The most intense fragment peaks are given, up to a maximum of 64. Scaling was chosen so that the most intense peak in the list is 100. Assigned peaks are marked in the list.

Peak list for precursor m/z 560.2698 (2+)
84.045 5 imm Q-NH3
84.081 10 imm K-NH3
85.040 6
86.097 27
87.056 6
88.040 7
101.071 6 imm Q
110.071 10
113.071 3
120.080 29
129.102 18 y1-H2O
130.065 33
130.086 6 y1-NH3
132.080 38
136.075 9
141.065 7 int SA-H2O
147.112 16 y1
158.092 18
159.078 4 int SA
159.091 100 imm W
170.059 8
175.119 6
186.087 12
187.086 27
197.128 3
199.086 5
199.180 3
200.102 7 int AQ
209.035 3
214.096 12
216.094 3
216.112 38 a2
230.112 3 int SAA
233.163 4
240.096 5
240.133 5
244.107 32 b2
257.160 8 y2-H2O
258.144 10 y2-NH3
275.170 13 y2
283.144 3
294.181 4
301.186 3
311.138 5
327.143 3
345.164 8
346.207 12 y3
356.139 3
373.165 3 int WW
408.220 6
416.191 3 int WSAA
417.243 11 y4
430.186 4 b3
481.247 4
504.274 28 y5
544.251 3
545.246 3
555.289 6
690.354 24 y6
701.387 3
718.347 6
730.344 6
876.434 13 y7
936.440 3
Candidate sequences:
#1 GWWWSAAQK: confident
Formula: C55H70N14O12
Monoisotopic mass: 1118.5298 Da
Matched intensity: 52%
Bonds covered: 7 of 8
Organism: Nitrospira moscoviensis
Measured neutral mass: 1118.525 Da
Residues whose order the peaks leave open: G1-W2

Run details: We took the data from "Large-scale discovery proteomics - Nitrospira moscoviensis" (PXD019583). Organism: Nitrospira moscoviensis. The sample: run type: fraction series; strain: M-1; genome: NZ_CP011801.1; material: cells; medium: NOB mineral salts medium with nitrite; setting: membrane bioreactor, steady state; extract: soluble protein fraction, high pH reversed-phase fractionated; fraction: high pH fraction 8. Proteolysis: trypsin. MS used: Q Exactive.